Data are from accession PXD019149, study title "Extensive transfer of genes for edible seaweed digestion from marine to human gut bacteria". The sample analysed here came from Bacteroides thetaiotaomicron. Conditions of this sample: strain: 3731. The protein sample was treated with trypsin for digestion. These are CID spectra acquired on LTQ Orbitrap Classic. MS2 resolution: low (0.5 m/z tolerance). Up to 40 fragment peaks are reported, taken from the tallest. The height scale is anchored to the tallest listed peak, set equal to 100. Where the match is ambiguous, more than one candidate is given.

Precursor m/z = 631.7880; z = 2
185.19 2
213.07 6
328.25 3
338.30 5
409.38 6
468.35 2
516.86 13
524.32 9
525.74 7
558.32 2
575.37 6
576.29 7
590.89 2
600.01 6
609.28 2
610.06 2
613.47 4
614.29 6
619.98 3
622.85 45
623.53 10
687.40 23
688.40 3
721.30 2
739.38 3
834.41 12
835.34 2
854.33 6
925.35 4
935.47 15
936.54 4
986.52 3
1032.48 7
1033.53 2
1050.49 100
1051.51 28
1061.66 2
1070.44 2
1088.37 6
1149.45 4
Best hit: IVDTM[Oxidation]YDAYR
Chance of being right: 0.99
Theoretical neutral mass: 1261.5649 Da
Precursor error: -2.7 ppm
Intensity explained: 89%
Bond coverage: 9 of 9
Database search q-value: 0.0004
Fragment ions: y8 1050.49 | precursor-H2O²⁺ 622.85 | y8 13C 1051.51 | y5 687.40 | y7 935.47 | y8-H2O²⁺ 516.86 | y6 834.41 | y4 524.32 | y8²⁺ 525.74 | y8-H2O 1032.48 | b5 576.29 | b7 854.33 | y3 409.38 | b9 1088.37 | b2 213.07 | y9²⁺ 575.37 | y2 338.30 | y7 13C 936.54 | y9 1149.45 | b8 925.35 | b6 739.38 | y5 13C 688.40 | b3 328.25 | a2 185.19 | b6-H2O 721.30 | y7²⁺ 468.35 | b5-H2O 558.32 | b9-H2O 1070.44 | y6 13C 835.34